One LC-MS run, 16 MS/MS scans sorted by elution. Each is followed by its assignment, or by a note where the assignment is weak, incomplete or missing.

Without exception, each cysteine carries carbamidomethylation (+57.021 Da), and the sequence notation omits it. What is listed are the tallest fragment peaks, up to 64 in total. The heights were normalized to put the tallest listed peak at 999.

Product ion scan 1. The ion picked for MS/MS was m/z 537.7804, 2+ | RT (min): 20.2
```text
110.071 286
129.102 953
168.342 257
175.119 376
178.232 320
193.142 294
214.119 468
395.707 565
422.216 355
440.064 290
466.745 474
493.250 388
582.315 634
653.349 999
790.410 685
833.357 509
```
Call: AAAAHAAQAHR, 0.99
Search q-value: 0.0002
From protein: Phosphatidylinositol 4-kinase type 2-alpha (PI4K2A, Q9BTU6)
Position in protein: 89-99
Precursor neutral mass: 1073.546 Da
What each peak is: 175.119 (y1), 582.315 (y5), 653.349 (y6), 790.410 (y7), 395.707 (y7^2), 466.745 (y9^2), 214.119 (b3), 422.216 (b5), 493.250 (b6), 110.071 (Imm-H)

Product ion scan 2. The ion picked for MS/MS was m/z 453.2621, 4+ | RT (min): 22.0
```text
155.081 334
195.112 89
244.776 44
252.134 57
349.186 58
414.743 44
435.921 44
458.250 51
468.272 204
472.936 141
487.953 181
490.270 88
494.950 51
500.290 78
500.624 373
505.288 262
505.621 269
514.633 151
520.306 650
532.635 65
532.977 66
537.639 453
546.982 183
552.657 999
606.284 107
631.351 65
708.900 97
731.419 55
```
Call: no peptide assigned
Precursor neutral mass: 1809.019 Da

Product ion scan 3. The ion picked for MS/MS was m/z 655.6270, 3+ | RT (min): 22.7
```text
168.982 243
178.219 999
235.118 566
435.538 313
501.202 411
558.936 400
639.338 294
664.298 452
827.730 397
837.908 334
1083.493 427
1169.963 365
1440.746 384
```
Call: ECPHLKPTPSQCCGHR isolated at M+1, 0.60
Precursor neutral mass: 1963.859 Da (M+1 peak)
What each peak is: 501.202 (y8^2), 664.298 (y11^2), 837.908 (y14^2), 558.936 (y14^3)

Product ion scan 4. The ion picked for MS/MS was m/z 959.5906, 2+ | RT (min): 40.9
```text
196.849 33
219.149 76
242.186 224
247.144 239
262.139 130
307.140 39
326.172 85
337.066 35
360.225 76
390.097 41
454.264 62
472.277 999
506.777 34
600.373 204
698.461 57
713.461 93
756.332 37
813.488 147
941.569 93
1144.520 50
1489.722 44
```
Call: no confident match
Precursor neutral mass: 1917.167 Da

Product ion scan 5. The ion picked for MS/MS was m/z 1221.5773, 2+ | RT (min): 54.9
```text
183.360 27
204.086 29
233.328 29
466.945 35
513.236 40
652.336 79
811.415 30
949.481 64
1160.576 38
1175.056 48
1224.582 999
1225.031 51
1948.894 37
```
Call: not identified
Precursor neutral mass: 2441.140 Da

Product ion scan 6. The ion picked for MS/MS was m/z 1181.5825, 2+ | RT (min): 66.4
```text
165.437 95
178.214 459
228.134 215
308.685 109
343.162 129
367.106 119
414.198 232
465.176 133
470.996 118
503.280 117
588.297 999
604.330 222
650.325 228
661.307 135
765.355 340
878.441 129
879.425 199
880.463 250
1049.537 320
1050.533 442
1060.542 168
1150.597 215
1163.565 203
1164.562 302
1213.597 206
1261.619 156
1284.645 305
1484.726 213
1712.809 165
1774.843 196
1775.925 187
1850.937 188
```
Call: NLDAVHDITVAYPHN[Deamidated]IPQSEK, 0.90
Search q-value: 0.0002
From protein: Lysocardiolipin acyltransferase 1 (LCLAT1, Q6UWP7)
Position in protein: 250-270
Precursor neutral mass: 2361.150 Da
What each peak is: 588.297 (y5), 1050.533 (y9), 1213.597 (y10), 1284.645 (y11), 1484.726 (y13), 228.134 (b2), 343.162 (b3), 414.198 (b4), 650.325 (b6), 765.355 (b7), 878.441 (b8), 1774.843 (b16), 1060.542 (b10-H2O), 879.425 (b16-NH3^2)

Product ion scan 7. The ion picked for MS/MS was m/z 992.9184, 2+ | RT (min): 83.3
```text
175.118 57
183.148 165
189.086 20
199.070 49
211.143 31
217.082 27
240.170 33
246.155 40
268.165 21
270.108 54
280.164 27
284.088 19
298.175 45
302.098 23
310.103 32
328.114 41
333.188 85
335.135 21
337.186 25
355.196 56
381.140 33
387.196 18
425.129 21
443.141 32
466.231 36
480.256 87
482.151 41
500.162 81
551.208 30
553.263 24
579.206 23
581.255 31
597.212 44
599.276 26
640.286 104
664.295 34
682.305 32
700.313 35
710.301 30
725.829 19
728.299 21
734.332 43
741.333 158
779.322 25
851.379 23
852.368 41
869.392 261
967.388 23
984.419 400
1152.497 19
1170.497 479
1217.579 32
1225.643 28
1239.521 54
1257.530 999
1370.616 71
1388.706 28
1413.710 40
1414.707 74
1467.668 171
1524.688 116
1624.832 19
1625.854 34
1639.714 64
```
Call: no reliable match
Precursor neutral mass: 1983.822 Da

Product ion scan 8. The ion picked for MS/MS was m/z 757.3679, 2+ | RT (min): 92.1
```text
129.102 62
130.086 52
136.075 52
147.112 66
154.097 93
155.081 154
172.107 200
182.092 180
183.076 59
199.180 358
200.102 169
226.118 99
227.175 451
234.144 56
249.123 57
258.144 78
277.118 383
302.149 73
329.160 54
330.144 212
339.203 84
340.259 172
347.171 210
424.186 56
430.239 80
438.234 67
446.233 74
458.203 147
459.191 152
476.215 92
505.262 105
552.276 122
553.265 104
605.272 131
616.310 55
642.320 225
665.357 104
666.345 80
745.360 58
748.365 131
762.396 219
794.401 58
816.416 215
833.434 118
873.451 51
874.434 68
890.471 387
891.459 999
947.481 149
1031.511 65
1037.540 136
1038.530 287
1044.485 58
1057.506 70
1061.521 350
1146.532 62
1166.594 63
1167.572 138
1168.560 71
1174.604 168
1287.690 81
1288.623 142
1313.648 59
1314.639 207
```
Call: QAFEFPQIN[Deamidated]YQK, 0.65; QAFEFPQ[Deamidated]INYQK, 0.25
Same sequence; the site is what is uncertain.
From protein: Retinoid isomerohydrolase (RPE65, Q16518)
Position in protein: 414-425
Precursor neutral mass: 1512.721 Da
What each peak is, taking the likeliest candidate: 147.112 (y1), 438.234 (y3), 553.265 (y4), 666.345 (y5), 794.401 (y6), 891.459 (y7), 446.233 (y7^2), 1038.530 (y8), 1167.572 (y9), 1314.639 (y10), 200.102 (b2), 347.171 (b3), 476.215 (b4), 129.102 (y1-H2O), 130.086 (y1-NH3), 258.144 (y2-NH3), 874.434 (y7-NH3), 182.092 (b2-H2O), 183.076 (b2-NH3), 329.160 (b3-H2O), 330.144 (b3-NH3), 458.203 (b4-H2O), 459.191 (b4-NH3), 605.272 (b5-H2O), 172.107 (a2), 748.365 (parent-H2O^2), 226.118 (PQ internal), 249.123 (FE-CO internal), 277.118 (FE internal), 339.203 (PQI internal), 424.186 (FEF internal), 136.075 (Imm-Y)

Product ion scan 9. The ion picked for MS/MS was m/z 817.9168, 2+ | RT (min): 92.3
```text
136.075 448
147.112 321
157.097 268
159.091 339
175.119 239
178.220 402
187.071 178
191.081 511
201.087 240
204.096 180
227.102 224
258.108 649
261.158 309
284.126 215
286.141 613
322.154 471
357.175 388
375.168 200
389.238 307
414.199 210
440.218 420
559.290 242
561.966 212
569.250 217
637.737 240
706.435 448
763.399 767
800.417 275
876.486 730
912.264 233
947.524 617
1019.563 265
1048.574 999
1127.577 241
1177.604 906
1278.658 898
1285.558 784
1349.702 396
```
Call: VGEATETALTCLVE[Methyl]K, 0.85
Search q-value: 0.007
Precursor neutral mass: 1633.819 Da
What each peak is: 147.112 (y1), 389.238 (y3), 763.399 (y6), 876.486 (y7), 947.524 (y8), 1048.574 (y9), 1177.604 (y10), 1278.658 (y11), 1349.702 (y12), 157.097 (b2), 286.141 (b3), 357.175 (b4), 440.218 (b5-H2O), 569.250 (b6-H2O), 187.071 (GE internal), 201.087 (EA internal), 258.108 (GEA internal), 375.168 (LTC internal)

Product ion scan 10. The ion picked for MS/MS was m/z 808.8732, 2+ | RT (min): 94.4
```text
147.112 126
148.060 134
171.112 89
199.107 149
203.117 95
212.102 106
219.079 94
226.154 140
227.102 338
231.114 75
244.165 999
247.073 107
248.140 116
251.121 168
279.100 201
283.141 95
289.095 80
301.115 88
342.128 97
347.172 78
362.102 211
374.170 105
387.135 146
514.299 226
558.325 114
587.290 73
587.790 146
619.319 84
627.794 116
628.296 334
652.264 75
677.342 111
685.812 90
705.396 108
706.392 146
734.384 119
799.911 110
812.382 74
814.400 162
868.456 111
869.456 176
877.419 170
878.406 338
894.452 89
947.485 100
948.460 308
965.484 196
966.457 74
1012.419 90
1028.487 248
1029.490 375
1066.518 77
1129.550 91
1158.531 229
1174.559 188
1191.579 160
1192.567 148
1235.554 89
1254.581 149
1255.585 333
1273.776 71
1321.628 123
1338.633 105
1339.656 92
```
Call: QFAPIHAEAPEFME, 0.90
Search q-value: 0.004
From protein: ATP synthase F(1) complex subunit beta, mitochondrial (ATP5F1B, P06576)
Position in protein: 162-175
Precursor neutral mass: 1615.732 Da
What each peak is: 148.060 (y1), 279.100 (y2), 652.264 (y5), 347.172 (b3), 894.452 (b8), 965.484 (b9), 1191.579 (b11), 677.342 (b6-NH3), 877.419 (b8-NH3), 948.460 (b9-NH3), 1174.559 (b11-NH3), 587.290 (b11-H2O^2), 1321.628 (b12-NH3), 248.140 (a2), 374.170 (PEF internal), 619.319 (PIHAEA internal)

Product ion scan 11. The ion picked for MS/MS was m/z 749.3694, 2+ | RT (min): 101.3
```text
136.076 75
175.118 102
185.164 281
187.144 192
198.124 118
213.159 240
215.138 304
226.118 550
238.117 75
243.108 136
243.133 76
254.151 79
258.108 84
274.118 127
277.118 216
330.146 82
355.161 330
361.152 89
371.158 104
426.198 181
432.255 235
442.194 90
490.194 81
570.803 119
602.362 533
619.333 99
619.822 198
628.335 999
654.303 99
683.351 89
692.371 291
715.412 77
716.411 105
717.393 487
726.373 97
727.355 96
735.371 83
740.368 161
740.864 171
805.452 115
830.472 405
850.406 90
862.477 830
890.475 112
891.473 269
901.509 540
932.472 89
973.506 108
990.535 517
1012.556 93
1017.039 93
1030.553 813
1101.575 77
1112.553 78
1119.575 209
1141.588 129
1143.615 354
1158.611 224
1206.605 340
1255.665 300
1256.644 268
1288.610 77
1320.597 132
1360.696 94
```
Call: GSFSEQGINE[Methyl]FLR, 0.85
From protein: Protein disulfide-isomerase A6 (PDIA6, Q15084)
Position in protein: 374-386
Precursor neutral mass: 1496.724 Da
What each peak is: 175.118 (y1), 692.371 (y5), 805.452 (y6), 862.477 (y7), 990.535 (y8), 1119.575 (y9), 1206.605 (y10), 973.506 (y8-NH3), 1101.575 (y9-H2O), 274.118 (b3-H2O), 361.152 (b4-H2O), 490.194 (b5-H2O), 740.368 (parent-H2O^2), 740.864 (parent-H2O^2 M+1)

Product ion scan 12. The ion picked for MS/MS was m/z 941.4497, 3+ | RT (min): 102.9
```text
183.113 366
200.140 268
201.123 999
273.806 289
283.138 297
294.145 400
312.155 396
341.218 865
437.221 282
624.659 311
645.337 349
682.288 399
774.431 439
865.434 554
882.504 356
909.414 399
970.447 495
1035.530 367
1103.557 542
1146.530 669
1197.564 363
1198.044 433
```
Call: EVTVTPNAAWGGEGSLGCGIGYGYLHR isolated at M+1, 0.20; GEIKVNIQFMRNNMTASM[Oxidation]FDLSMK isolated at M+1, 0.10; GEIKVNIQFMRNNMTASMFDLSM[Oxidation]K isolated at M+1, 0.10
Precursor neutral mass: 2821.327 Da (M+1 peak)
What each peak is, taking the likeliest candidate: 645.337 (y5), 865.434 (y7), 1035.530 (y9), 1146.530 (y22^2), 312.155 (b3-H2O), 201.123 (a2), 283.138 (PNA internal)

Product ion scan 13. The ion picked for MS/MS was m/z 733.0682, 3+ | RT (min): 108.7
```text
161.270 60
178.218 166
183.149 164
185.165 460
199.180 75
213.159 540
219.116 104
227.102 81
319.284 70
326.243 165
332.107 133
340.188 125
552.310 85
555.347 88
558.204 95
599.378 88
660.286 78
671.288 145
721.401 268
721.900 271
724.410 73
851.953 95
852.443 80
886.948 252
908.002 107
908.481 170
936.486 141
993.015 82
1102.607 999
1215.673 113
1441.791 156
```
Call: unknown
Precursor neutral mass: 2196.183 Da

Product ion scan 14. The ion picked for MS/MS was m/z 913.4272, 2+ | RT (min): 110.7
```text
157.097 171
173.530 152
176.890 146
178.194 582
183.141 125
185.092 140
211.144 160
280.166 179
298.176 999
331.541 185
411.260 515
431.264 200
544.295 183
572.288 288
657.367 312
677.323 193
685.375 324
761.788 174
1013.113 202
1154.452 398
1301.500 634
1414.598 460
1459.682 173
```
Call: EQRSALGREHPGGCDR isolated at M+1, 0.45
Precursor neutral mass: 1824.840 Da (M+1 peak)
What each peak is: 572.288 (b5), 685.375 (b6), 657.367 (a6)

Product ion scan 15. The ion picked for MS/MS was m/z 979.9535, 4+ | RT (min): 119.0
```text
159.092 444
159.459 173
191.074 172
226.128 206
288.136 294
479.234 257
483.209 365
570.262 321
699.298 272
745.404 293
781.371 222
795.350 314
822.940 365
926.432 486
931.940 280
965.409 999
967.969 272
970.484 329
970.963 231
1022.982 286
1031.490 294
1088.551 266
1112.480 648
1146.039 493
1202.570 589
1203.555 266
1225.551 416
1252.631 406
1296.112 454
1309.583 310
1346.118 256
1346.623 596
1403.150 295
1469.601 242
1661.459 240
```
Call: AQAHAENNEFITWN[Deamidated]DIQACVDHVNLVVQEEHER, 0.65; AQAHAENNEFITWNDIQACVDHVNLVVQEEHER isolated at M+1, 0.05; AQAHAENNEFITWNDIQ[Deamidated]ACVDHVNLVVQEEHER, 0.05
Precursor neutral mass: 3915.785 Da
What each peak is, taking the likeliest candidate: 570.262 (y4), 699.298 (y5), 926.432 (y7), 1252.631 (y10), 931.940 (y15^2), 1031.490 (y17^2), 1296.112 (y21^2), 1346.623 (y22^2), 1403.150 (y23^2), 479.234 (b5), 965.409 (b9), 483.209 (b9^2), 1112.480 (b10), 1225.551 (b11), 1022.982 (y17-NH3^2), 1309.583 (b12-NH3), 288.136 (TW internal), 159.092 (Imm-W)

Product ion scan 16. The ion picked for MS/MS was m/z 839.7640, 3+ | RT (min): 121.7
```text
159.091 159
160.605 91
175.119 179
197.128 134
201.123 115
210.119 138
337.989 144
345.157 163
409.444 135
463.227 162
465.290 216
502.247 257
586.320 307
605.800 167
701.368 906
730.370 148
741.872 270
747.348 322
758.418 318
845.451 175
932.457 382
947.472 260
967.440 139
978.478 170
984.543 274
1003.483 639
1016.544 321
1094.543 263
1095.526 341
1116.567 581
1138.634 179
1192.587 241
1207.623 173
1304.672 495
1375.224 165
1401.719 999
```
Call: QYASLT[Dehydrated]GTQALPPLFSLGYHQSR, 0.15; QYASLTGT[Dehydrated]QALPPLFSLGYHQSR, 0.15; QYAS[Dehydrated]LTGTQALPPLFSLGYHQSR, 0.10
Same sequence; the site is what is uncertain.
Precursor neutral mass: 2516.270 Da
What each peak is, taking the likeliest candidate: 175.119 (y1), 747.348 (y6), 947.472 (y8), 1094.543 (y9), 1207.623 (y10), 1304.672 (y11), 1401.719 (y12), 701.368 (y12^2), 932.457 (b9), 1003.483 (b10), 1116.567 (b11), 345.157 (b3-H2O), 197.128 (LT[Dehydrated] internal), 201.123 (SL internal)

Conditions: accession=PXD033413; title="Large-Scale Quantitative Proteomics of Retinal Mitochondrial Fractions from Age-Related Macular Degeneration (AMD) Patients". The material is from Homo sapiens. Recorded for this sample: material: retinal pigment epithelium, organelle-enriched fraction; clinical group: early AMD (Minnesota Grading System stage 2). Peptides were generated by digestion with trypsin. The mass spectrometer used for acquisition was Orbitrap Fusion Lumos.